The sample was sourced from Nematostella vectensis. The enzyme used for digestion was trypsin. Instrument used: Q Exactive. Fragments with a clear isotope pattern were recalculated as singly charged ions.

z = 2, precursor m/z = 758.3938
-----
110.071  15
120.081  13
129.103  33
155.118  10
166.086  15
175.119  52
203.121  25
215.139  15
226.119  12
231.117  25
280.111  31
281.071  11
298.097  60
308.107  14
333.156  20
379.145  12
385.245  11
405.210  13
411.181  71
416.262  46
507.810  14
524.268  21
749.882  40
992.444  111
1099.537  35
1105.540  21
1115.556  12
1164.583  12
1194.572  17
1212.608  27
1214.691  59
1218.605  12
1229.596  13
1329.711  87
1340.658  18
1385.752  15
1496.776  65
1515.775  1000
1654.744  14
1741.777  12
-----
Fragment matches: 175.119 is y(1) +R; 507.810 is y(8) 2+; 1214.691 is y(10) +AE; 1329.711 is y(11) +D; 1099.537 is b(10); 1212.608 is b(11) +L; 749.882 is prec-NH3 2+; 1515.775 is prec
ID: ADDAEREIAKLER (highly likely)
Modifications: none
Formula: C62H106N20O24
Calculated mass: 1514.7689 Da
Share of listed intensity explained: 62%
Species: Nematostella vectensis
Neutral mass: 1514.773 Da
Order not shown by the fragments: A1-D2, A4-E5, R6-K10